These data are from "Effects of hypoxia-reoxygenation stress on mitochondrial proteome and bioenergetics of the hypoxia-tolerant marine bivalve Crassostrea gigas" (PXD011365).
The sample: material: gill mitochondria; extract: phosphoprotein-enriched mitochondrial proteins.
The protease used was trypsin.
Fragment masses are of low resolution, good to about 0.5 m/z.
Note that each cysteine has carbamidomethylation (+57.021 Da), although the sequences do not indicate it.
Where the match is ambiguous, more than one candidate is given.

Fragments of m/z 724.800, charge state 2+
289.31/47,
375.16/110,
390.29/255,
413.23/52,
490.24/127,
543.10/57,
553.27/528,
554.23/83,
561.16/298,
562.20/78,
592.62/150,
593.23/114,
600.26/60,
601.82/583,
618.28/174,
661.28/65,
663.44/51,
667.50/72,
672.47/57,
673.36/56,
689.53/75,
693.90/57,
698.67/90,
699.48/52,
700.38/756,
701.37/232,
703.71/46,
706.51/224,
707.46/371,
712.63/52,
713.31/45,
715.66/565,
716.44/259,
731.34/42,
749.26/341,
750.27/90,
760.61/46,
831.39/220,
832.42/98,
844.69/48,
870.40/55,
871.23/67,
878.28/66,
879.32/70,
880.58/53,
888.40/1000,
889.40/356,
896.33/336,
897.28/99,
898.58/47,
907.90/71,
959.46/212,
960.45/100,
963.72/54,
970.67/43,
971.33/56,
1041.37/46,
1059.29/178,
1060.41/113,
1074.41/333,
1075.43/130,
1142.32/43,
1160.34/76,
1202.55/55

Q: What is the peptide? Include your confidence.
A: {"DMQDAGMFYTNR": "firm"}

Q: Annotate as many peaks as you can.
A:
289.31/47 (y2),
375.16/110 (b3),
390.29/255 (y3),
413.23/52 (n/a),
490.24/127 (b4),
543.10/57 (b5-H2O),
553.27/528 (y4),
554.23/83 (y4 M+1),
561.16/298 (b5),
562.20/78 (b5 M+1),
592.62/150 (n/a),
593.23/114 (n/a),
600.26/60 (b6-H2O),
601.82/583 (y10(2+)),
618.28/174 (b6),
661.28/65 (n/a),
663.44/51 (n/a),
667.50/72 (n/a),
672.47/57 (n/a),
673.36/56 (n/a),
689.53/75 (n/a),
693.90/57 (n/a),
698.67/90 (n/a),
699.48/52 (n/a),
700.38/756 (y5),
701.37/232 (y5 M+1),
703.71/46 (n/a),
706.51/224 (n/a),
707.46/371 (n/a),
712.63/52 (n/a),
713.31/45 (n/a),
715.66/565 (prec-H2O(2+)),
716.44/259 (n/a),
731.34/42 (b7-H2O),
749.26/341 (b7),
750.27/90 (b7 M+1),
760.61/46 (n/a),
831.39/220 (y6),
832.42/98 (y6 M+1),
844.69/48 (n/a),
870.40/55 (y7-H2O),
871.23/67 (n/a),
878.28/66 (b8-H2O),
879.32/70 (b8-NH3),
880.58/53 (n/a),
888.40/1000 (y7),
889.40/356 (y7 M+1),
896.33/336 (b8),
897.28/99 (b8 M+1),
898.58/47 (n/a),
907.90/71 (n/a),
959.46/212 (y8),
960.45/100 (y8 M+1),
963.72/54 (n/a),
970.67/43 (n/a),
971.33/56 (n/a),
1041.37/46 (b9-H2O),
1059.29/178 (b9),
1060.41/113 (b9 M+1),
1074.41/333 (y9),
1075.43/130 (y9 M+1),
1142.32/43 (n/a),
1160.34/76 (b10),
1202.55/55 (y10)

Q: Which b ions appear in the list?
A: b3, b4, b5, b6, b7, b8, b9 and b10.